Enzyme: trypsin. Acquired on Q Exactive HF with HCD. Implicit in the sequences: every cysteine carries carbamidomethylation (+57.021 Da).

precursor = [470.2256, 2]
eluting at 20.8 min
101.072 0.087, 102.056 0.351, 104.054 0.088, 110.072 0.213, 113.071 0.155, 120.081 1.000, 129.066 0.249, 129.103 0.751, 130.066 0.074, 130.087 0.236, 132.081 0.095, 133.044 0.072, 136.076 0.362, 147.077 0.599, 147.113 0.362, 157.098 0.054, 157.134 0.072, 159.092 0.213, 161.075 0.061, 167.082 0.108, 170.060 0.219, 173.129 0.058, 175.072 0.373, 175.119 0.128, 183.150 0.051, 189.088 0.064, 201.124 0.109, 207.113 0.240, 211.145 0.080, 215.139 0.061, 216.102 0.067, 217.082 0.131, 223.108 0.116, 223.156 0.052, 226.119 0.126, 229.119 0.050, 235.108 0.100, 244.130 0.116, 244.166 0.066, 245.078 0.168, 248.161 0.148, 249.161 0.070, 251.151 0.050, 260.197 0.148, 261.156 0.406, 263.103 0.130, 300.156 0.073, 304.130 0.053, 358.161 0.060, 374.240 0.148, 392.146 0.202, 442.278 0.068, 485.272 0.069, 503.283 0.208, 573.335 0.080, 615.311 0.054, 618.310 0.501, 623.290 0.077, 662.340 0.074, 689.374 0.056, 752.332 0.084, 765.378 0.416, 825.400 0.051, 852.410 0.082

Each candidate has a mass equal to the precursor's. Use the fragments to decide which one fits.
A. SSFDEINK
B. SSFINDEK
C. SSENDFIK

Final answer: A, SSFDEINK. Series b and y, matched ions: 8 for A, 5 for B and 5 for C.

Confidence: almost certain, 99%
Peak identities: 102.056 imm(E), 120.081 imm(F), 129.103 y1-H2O, 130.087 y1-NH3, 147.077 a2, 147.113 y1, 175.072 b2, 207.113 int. SF-CO, 217.082 int. DE-CO, 235.108 int. SF, 244.130 y2-NH3, 245.078 int. DE, 261.156 y2, 263.103 int. FD, 304.130 b3-H2O, 358.161 int. DEI, 374.240 y3, 392.146 int. FDE, 485.272 y4-H2O, 503.283 y4, 618.310 y5, 765.378 y6, 852.410 y7